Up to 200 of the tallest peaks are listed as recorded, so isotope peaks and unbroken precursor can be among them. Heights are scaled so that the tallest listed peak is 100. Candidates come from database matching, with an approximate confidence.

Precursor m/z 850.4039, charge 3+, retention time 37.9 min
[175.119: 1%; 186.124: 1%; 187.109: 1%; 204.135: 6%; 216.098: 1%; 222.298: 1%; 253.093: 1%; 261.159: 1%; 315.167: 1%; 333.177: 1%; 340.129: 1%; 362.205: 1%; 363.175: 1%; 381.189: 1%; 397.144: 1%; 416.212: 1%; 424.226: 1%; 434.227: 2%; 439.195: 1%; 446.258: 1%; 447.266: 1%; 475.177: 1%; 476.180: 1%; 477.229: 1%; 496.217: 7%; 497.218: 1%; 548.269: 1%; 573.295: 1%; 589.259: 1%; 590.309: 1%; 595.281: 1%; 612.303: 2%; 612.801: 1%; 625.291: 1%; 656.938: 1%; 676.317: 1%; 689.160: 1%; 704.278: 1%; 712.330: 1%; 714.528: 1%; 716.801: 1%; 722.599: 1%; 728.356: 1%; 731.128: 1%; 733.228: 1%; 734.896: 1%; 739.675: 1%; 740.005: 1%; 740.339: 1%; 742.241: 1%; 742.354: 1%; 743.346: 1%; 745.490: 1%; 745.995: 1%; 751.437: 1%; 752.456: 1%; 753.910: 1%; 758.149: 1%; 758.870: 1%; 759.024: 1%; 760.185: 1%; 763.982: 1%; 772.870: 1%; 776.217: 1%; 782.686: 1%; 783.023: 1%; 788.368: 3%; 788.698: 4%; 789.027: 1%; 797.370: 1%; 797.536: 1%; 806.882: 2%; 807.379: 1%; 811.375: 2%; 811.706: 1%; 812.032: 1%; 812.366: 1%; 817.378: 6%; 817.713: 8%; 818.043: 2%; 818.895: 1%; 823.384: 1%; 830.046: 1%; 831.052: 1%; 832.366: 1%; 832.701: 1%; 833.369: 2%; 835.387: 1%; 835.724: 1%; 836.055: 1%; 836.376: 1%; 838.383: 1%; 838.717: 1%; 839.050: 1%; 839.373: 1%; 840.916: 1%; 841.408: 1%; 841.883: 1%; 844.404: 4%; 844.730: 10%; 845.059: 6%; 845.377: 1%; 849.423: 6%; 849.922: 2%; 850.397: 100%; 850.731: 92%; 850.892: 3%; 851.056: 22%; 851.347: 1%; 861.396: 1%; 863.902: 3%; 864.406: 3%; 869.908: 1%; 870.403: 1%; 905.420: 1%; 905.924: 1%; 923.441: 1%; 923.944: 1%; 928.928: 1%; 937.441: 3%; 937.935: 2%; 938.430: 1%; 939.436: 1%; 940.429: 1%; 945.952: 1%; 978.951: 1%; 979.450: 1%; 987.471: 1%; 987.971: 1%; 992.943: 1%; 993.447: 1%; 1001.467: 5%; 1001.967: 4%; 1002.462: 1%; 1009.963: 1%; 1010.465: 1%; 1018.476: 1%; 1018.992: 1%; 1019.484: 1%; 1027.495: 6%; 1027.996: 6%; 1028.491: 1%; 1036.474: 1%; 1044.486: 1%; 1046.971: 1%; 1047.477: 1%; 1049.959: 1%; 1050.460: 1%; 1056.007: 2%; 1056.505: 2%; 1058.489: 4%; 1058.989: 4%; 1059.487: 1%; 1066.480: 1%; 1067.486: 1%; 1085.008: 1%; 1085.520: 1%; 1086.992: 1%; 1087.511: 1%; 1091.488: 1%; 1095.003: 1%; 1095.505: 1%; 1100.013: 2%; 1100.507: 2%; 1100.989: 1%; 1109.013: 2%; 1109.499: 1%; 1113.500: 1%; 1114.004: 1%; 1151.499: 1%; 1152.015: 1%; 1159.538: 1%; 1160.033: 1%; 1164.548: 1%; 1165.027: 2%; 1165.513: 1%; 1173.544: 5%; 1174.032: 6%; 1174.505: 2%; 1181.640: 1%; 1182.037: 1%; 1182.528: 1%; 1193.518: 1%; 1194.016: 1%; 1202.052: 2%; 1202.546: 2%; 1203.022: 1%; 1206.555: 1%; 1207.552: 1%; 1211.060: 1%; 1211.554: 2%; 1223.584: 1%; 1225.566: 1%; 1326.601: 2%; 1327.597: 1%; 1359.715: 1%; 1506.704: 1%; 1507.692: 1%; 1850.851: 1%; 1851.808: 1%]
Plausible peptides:
  VSH(cam)DPFAQQRPYENFQNTEGK | 0.65
  (cam)-VSHDPFAQQRPYENFQNTEGK | 0.05
  something unlisted | 0.30
Observed mass: 2548.190 Da
Assigned peaks for the leading candidate:
mz,ion
204.135,y2
333.177,y3
434.227,y4
548.269,y5
937.441,y8
1066.480,y9
1326.601,y11
869.908,y14^2
1027.495,y17^2
1085.008,y18^2
1182.037,y19^2
788.368,y19^3
1225.566,y20^2
817.378,y20^3
187.109,b2
381.189,b3
496.217,b4
740.339,b6
811.375,b7
939.436,b8
1067.486,b9
1223.584,b10
612.303,b10^2
742.354,b12^2
806.882,b13^2
863.902,b14^2
1001.467,b16^2
1058.489,b17^2
1109.013,b18^2
1173.544,b19^2
1202.052,b20^2
186.124,y2-H2O
315.167,y3-H2O
416.212,y4-H2O
797.370,y13-NH3^2
861.396,y14-NH3^2
1018.476,y17-H2O^2
1018.992,y17-NH3^2
363.175,b3-H2O
1050.460,b9-NH3
1206.555,b10-NH3
928.928,b15-NH3^2
992.943,b16-NH3^2
1100.013,b18-H2O^2
1165.027,b19-NH3^2
1193.518,b20-NH3^2
844.404,precursor-H2O^3
844.730,precursor-NH3^3
850.397,precursor^3
216.098,int NT
497.218,b4 isotope
612.801,b10^2 isotope
788.698,y19^3 isotope
789.027,y19^3 2nd isotope
807.379,b13^2 isotope
817.713,y20^3 isotope
818.043,y20^3 2nd isotope
845.059,precursor-NH3^3 isotope
850.731,precursor^3 isotope
864.406,b14^2 isotope
870.403,y14^2 isotope
993.447,b16-NH3^2 isotope
1001.967,b16^2 isotope
1002.462,b16^2 2nd isotope
1027.996,y17^2 isotope
1028.491,y17^2 2nd isotope
1058.989,b17^2 isotope
1059.487,b17^2 2nd isotope
1085.520,y18^2 isotope
1100.507,b18-H2O^2 isotope
1194.016,b20-NH3^2 isotope
1202.546,b20^2 isotope
1207.552,b10-NH3 isotope
1327.597,y11 isotope

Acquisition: Sample organism: Homo sapiens. Sample conditions: strain: HEK293T; material: cells; genotype: overexpression of Flag-tagged human RIPK1; treatment: anti-Flag pull-down of Flag-RIPK1; extract: anti-Flag immunoprecipitate, in-gel tryptic digest. Protease for the digest: trypsin. Instrument: Orbitrap Fusion (fragmentation by HCD).